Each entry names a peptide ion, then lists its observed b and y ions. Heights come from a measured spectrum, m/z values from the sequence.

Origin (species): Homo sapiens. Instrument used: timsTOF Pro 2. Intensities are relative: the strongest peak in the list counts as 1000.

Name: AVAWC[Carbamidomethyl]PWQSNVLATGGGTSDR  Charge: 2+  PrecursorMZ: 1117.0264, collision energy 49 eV
428.229;1000 b4+
588.260;593 b5+
592.269;690 y6+
649.290;283 y7+
750.338;566 y8+
821.375;504 y9+
934.459;664 y10+
999.451;389 b8+
1412.678;442 b12+
1584.763;540 b14+

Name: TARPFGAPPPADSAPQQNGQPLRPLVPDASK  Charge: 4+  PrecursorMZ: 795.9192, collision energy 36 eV
329.193;485 b3+
351.190;575 b7++
448.243;851 b9++
496.769;545 b10++
517.262;649 y5+
532.288;798 b11++
573.314;381 b5+
596.856;993 y11++
616.330;746 y6+
630.336;202 b6+
633.317;806 b13++
660.885;507 y12++
668.836;873 b14++
689.396;776 y13++
701.373;604 b7+
717.362;343 b15++
798.426;672 b8+
810.447;455 y15++
874.476;582 y16++
895.478;448 b9+
923.003;1000 y17++
958.521;388 y18++
1059.551;612 y20++
1063.568;425 b11+
1095.069;798 y21++
1143.595;903 y22++
1192.122;522 y23++
1192.705;299 y11+
1276.167;67 y25++
1336.664;515 b14+
1438.744;67 b28++

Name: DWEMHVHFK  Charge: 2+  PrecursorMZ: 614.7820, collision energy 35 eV
294.181;1000 y2+
302.114;344 b2+
431.156;366 b3+
431.240;284 y3+
530.309;470 y4+
562.197;246 b4+
667.367;584 y5+
699.255;486 b5+
798.324;426 b6+
798.408;978 y6+
927.451;721 y7+
935.383;273 b7+
1082.451;251 b8+

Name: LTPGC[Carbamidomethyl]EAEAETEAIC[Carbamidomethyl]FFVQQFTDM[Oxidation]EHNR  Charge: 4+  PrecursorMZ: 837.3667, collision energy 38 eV
426.221;442 y3+
555.263;468 y4+
597.254;818 y9++
658.286;370 b6+
661.283;422 y10++
702.299;130 y5+
710.817;617 y11++
729.324;396 b7+
784.352;428 y12++
817.326;559 y6+
857.886;480 y13++
858.366;662 b8+
918.373;370 y7+
929.403;474 b9+
937.901;1000 y14++
994.443;532 y15++
1029.962;929 y16++
1058.446;390 b10+
1065.442;201 y8+
1094.483;266 y17++
1145.007;480 y18++
1159.494;610 b11+
1209.528;396 y19++
1245.047;403 y20++
1288.536;234 b12+
1321.559;325 y10+
1359.573;636 b13+

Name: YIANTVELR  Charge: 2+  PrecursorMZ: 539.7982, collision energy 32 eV
277.155;166 b2+
288.203;66 y2+
348.192;126 b3+
417.246;366 y3+
516.314;111 y4+
617.362;365 y5+
731.405;356 y6+
791.393;94 b7+
802.442;1000 y7+
915.526;310 y8+

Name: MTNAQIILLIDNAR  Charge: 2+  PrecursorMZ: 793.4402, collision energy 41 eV
347.138;387 b3+
360.199;280 y3+
418.175;189 b4+
475.226;282 y4+
546.234;766 b5+
588.310;522 y5+
659.318;345 b6+
701.394;701 y6+
772.402;223 b7+
814.478;740 y7+
885.486;218 b8+
927.562;1000 y8+
998.570;184 b9+
1040.646;571 y9+
1168.705;325 y10+
1239.742;169 y11+
1353.785;167 y12+

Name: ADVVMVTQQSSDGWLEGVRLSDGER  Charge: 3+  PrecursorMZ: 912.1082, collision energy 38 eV
416.717;870 y7++
466.251;616 y8++
516.249;661 b5+
716.365;418 b7+
832.427;701 y7+
844.423;604 b8+
931.496;1000 y8+
972.482;661 b9+
1059.514;316 b10+
1086.541;706 b20++
1117.560;881 y10+
1146.546;356 b11+

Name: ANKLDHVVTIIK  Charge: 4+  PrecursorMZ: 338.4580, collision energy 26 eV
260.197;443 y2+
340.180;899 b6++
389.714;671 b7++
474.329;584 y4+
542.293;577 b5+
546.314;342 b10++
679.352;1000 b6+
778.421;396 b7+

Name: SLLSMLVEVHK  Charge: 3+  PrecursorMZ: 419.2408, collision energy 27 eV
284.172;895 y2+
314.207;512 b3+
383.240;438 y3+
512.283;327 y4+
532.280;389 b5+
611.351;1000 y5+
645.364;407 b6+
724.435;759 y6+
855.476;562 y7+
942.508;525 y8+
1055.592;401 y9+

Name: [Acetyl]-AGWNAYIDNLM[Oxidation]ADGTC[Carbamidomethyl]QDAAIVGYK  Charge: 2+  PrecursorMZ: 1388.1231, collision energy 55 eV
357.156;452 b3+
367.198;931 y3+
466.266;861 y4+
471.199;1000 b4+
542.236;705 b5+
579.350;513 y5+
650.387;374 y6+
705.299;209 b6+
721.424;417 y7+
818.383;383 b7+
836.451;452 y8+
933.410;435 b8+
964.510;574 y9+
1047.453;530 b9+
1124.541;530 y10+
1160.537;191 b10+
1225.588;200 y11+
1282.610;252 y12+
1307.573;96 b11+
1378.610;78 b12+
1397.637;652 y13+
1615.709;669 y15+

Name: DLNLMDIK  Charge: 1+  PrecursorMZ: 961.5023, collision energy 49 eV
260.197;1000 y2+
343.161;533 b3+
506.264;607 y4+
587.286;548 b5+
702.313;437 b6+
815.397;489 b7+
846.475;444 y7+

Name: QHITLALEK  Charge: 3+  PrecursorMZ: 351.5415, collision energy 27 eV
266.125;1000 b2+
276.155;708 y2+
379.209;926 b3+
389.235;337 b7++
389.239;417 y3+
460.277;846 y4+
480.257;617 b4+
573.361;514 y5+
593.341;343 b5+
674.408;497 y6+

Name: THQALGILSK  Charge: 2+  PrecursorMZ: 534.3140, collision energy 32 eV
234.145;869 y2+
239.114;919 b2+
347.229;879 y3+
438.210;596 b4+
517.334;576 y5+
551.294;535 b5+
608.315;505 b6+
630.419;869 y6+
701.456;818 y7+
721.399;1000 b7+
829.514;384 y8+

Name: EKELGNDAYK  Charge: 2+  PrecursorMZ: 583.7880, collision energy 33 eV
381.213;615 y3+
387.187;1000 b3+
610.283;505 y5+
667.305;517 y6+
671.336;505 b6+
780.389;604 y7+
909.431;670 y8+